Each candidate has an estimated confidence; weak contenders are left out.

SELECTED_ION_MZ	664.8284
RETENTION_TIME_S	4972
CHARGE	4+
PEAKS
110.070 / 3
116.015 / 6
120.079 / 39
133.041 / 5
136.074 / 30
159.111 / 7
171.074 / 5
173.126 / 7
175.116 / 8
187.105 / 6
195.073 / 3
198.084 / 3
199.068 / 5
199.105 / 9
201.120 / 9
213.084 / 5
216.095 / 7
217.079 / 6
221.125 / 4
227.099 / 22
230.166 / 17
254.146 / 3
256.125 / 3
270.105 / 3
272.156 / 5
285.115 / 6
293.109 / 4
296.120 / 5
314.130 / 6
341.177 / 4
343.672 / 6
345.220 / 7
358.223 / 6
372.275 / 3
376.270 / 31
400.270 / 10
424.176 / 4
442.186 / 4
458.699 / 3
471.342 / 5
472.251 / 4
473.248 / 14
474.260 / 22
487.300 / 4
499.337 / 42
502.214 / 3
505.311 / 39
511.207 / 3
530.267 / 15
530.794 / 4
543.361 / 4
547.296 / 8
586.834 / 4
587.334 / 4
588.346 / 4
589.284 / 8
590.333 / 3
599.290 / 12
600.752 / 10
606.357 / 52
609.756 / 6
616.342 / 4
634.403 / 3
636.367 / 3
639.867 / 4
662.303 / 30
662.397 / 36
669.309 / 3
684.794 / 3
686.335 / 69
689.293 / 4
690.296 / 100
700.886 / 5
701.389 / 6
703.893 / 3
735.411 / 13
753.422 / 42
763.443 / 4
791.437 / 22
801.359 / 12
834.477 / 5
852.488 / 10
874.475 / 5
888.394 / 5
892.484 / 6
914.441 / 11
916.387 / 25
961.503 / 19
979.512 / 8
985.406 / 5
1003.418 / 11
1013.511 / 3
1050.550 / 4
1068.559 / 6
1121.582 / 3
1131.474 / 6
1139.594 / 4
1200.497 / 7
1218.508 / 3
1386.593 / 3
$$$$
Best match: (+229.16)-QDGC(+57.02)PESQSVSLASEVFTEK(+229.16), 99%
Modified residues: a TMT 6/10/11-plex tag on the N-terminus, carbamidomethylation on C4 and a TMT 6/10/11-plex tag on K20
Elemental formula: C107[13C]8H184N26[15N]2O41S
Explained intensity: 55%
Bonds covered: 15 of 19
Protein match: Ankyrin-2 (Ank2, Q8C8R3)
Observed mass: 2655.284 Da
Order taken from the database: P5-E6, V10-L12, S14-E15
Annotation: immonium F = 120.08 | immonium C(cam) = 133.04 | internal SV-CO = 159.11 | internal SL-CO = 173.13 | internal SV = 187.11 | internal SQ-H2O = 198.08 | internal ES-H2O = 199.07 | internal PE-CO = 199.11 | internal SL = 201.12 | internal SQ = 216.10 | internal ES = 217.08 | internal PE = 227.10 | intact tag = 230.17 | internal SLA-H2O = 254.15 | internal SLA = 272.16 | internal PES-H2O = 296.12 | internal PES = 314.13 | b(1) = 358.22 | y(1) = 376.27 | internal PESQ = 442.19 | b(2) = 473.25 | y(2)-H2O = 487.30 | y(2) = 505.31 | b(3) = 530.27 | y(3)-H2O = 588.35 | y(3) = 606.36 | a(4) = 662.30 | b(4) = 690.30 | y(4)-H2O = 735.41 | y(4) = 753.42 | y(5)-H2O = 834.48 | y(5) = 852.49 | a(6) = 888.39 | b(6) = 916.39 | b(7)-H2O = 985.41 | b(7) = 1003.42 | y(7)-H2O = 1050.55 | y(7) = 1068.56 | y(8)-H2O = 1121.58 | b(8) = 1131.47 | y(8) = 1139.59 | b(9)-H2O = 1200.50 | b(9) = 1218.51 | b(11)-H2O = 1386.59

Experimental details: Sample organism: Mus musculus. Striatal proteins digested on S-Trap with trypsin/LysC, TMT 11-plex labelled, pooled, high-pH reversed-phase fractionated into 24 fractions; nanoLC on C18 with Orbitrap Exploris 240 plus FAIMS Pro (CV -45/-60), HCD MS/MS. Conditions of this sample: run type: fraction series; material: striatum; mixed conditions: vehicle + L-dopa and sitagliptin + L-dopa; fraction: fraction 07. The protein sample was treated with trypsin for digestion. How were the spectra acquired? On Orbitrap Exploris 240, using HCD.